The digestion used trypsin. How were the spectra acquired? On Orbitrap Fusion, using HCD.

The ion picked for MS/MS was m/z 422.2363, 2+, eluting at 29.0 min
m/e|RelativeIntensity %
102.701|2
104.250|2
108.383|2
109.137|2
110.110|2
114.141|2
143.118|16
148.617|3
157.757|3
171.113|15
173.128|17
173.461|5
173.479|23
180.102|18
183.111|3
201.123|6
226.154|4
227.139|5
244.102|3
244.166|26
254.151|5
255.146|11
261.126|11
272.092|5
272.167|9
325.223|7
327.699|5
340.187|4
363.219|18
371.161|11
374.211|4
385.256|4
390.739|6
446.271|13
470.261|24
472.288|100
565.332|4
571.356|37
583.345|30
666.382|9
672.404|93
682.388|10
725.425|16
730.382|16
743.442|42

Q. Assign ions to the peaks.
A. 244.166 [y_2], 470.261 [y_4], 583.345 [y_5], 730.382 [y_6], 261.126 [b_2], 374.211 [b_3], 226.154 [y_2-H2O], 227.139 [y_2-NH3], 565.332 [y_5-H2O], 666.382 [y_6-CH4SO]

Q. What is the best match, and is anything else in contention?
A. IM(+15.99)LPEPK
Estimated confidence: high

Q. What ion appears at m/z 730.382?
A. m/z 730.382 represents y_6, namely the last 6 residues (MLPEPK), charge 1+.

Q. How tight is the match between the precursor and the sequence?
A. Calc. m/z 422.2359, error +1.0 ppm.